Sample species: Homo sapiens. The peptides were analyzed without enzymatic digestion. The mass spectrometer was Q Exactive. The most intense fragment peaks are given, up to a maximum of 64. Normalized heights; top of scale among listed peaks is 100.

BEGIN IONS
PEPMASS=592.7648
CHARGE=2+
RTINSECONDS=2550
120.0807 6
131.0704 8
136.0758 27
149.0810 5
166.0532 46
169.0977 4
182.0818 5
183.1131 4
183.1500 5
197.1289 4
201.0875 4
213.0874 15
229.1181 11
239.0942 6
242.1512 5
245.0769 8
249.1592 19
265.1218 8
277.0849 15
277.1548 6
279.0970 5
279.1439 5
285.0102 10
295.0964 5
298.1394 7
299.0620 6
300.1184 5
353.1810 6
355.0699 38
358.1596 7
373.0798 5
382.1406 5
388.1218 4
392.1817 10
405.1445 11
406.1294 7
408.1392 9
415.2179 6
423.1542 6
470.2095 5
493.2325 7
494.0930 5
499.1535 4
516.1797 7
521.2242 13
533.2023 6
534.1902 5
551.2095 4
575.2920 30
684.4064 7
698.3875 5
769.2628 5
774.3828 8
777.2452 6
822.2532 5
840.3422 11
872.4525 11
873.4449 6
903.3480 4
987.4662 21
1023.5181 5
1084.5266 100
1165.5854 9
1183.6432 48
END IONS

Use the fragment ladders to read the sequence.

The uncharged mass of the precursor at m/z 592.7648 (2+) is 1183.515 Da.

y series, C-terminal residue first, counted from water plus a proton (19.018):
y1 166.0532: +147.0354 = M(+15.99)
y2 295.0964: +129.0432 = E
y3 423.1542: +128.0578 = Q
y4 551.2095: +128.0553 = Q
Beyond the last y ion, up to the whole peptide (MH+): 633.31 = residues left unassigned

b series from the N-terminal end, starting value H+ (1.007):
b2 277.1548: +276.1475 = possibly L/I + Y
b3 392.1817: +115.0269 = D
b4 521.2242: +129.0425 = E

Given the precursor mass, the b ion at 521.2242 and the y ion at 551.2095 break bonds that are 113.10 apart: L/I

So far the sequence reads [276.1475]DELQQEM[+15.9949], with masses in place of the unread parts. L = Leu or Ile.

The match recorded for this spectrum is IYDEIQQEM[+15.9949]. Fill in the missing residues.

276.1475: IY, 276.147 by calculation
Calculated mass 1183.507 Da; observed 1183.515 Da.

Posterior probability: 0.99
Fragment matches: 166.0532 y1; 136.0758 immonium Y; 249.1592 a2; 277.0849 y2-H2O; 521.2242 b4; 405.1445 y3-H2O; 392.1817 b3; 408.1392 int. YDE; 358.1596 int. DEI; 493.2325 a4; 406.1294 y3-NH3; 533.2023 y4-H2O; 277.1548 b2; 423.1542 y3; 534.1902 y4-NH3; 295.0964 y2; 551.2095 y4